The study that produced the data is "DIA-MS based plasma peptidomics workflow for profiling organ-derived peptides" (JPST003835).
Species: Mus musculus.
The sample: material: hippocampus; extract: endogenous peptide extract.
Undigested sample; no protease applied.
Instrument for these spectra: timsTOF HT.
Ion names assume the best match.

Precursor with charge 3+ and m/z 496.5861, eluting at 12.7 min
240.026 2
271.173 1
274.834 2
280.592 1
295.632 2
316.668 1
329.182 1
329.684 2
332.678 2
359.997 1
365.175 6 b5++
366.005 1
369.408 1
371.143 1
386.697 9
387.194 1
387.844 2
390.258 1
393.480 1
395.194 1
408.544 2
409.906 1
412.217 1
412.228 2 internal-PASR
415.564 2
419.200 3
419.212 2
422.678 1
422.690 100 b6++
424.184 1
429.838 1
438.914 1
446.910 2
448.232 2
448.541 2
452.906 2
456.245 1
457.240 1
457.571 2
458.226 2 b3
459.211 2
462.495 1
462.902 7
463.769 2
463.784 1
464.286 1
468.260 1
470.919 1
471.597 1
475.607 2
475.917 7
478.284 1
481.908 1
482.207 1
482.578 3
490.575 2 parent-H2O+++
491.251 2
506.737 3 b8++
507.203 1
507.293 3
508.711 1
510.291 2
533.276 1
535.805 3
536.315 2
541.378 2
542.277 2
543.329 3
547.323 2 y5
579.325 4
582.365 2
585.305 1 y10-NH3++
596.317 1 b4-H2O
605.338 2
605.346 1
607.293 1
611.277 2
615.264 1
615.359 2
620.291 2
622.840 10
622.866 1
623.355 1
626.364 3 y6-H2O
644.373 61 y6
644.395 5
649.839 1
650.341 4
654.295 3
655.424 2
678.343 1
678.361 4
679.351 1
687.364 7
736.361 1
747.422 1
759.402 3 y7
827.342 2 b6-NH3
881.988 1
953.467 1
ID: [+42.0106]-MQRRDDPASRLT (probable, 90%)
Formula: C59H102N22O21S
Precursor mass error: +3.6 ppm
Intensity explained: 51%
Backbone bonds with an ion: 5 of 11
From protein: KH domain-containing, RNA-binding, signal transduction-associated protein 1 (Khdrbs1, Q60749)
Protein positions: 1-12
Species: Mus musculus
Precursor neutral mass: 1486.736 Da